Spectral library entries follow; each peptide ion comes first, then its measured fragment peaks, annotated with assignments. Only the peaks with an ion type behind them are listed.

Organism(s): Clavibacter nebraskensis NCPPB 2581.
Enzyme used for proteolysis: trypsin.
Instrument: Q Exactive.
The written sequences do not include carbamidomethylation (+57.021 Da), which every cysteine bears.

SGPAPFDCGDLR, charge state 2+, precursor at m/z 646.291
242.11:7 (b3+);
285.16:3 (a4+);
288.20:7 (y2+);
313.15:2 (b4+);
490.22:13 (y8++);
620.28:11 (y5+);
692.24:5 (internal PFDCGD);
735.31:11 (y6+);
882.37:11 (y7+);
979.43:100 (y8+);
1050.46:7 (y9+)
ID confidence: near certain